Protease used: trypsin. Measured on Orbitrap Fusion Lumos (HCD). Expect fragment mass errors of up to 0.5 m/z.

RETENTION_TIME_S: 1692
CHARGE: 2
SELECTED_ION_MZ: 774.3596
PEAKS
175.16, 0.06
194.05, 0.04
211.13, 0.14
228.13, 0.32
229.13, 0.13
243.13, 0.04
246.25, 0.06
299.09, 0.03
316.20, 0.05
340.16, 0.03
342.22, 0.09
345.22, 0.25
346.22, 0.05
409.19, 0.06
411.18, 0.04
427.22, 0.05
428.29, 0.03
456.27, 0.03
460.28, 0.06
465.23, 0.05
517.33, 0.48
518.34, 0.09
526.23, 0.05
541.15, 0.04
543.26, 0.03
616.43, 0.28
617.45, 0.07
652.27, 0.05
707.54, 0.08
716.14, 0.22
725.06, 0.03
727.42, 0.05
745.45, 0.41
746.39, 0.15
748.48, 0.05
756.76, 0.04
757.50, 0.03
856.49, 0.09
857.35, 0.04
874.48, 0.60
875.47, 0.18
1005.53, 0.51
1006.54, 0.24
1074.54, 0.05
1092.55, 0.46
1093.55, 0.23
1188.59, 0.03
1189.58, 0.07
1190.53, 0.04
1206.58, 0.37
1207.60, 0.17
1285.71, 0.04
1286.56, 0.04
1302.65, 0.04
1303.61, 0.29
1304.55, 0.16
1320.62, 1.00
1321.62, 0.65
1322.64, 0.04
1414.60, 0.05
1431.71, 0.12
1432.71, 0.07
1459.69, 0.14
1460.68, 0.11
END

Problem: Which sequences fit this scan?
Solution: VQNNSMEEVGDVAR (99%)

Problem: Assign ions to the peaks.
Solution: y1 (175.16) | y2 (246.25) | y3 (345.22) | y4 (460.28) | y5 (517.33) | y6 (616.43) | y7 (745.45) | y8 (874.48) | y9 (1005.53) | y10 (1092.55) | y11 (1206.58) | y12 (1320.62) | y13++ (725.06) | b2 (228.13) | b3 (342.22) | b4 (456.27) | b5 (543.26) | y7-H2O (727.42) | y8-H2O (856.49) | y10-H2O (1074.54) | y11-H2O (1188.59) | y11-NH3 (1189.58) | y12-NH3 (1303.61) | y13-NH3 (1431.71) | y13-H2O++ (716.14) | b2-NH3 (211.13) | b5-NH3 (526.23) | b12-NH3 (1285.71) | y5 isotope (518.34) | y6 isotope (617.45) | y7 isotope (746.39) | y8 isotope (875.47) | y9 isotope (1006.54) | y10 isotope (1093.55) | y11-NH3 isotope (1190.53) | y11 isotope (1207.60) | b12-NH3 isotope (1286.56) | y12-NH3 isotope (1304.55) | y12 isotope (1321.62) | y13-NH3 isotope (1432.71)

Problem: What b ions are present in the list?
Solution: b2, b3, b4 and b5.

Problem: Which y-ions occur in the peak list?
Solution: y1, y2, y3, y4, y5, y6, y7, y8, y9, y10, y11, y12 and y13.

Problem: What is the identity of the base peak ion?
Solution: The ion observed at m/z 1320.62 is y12. It represents the last 12 residues (NNSMEEVGDVAR), charge 1+.

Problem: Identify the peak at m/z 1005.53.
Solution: m/z 1005.53 corresponds to y9, i.e. the last 9 residues (MEEVGDVAR), charge 1+.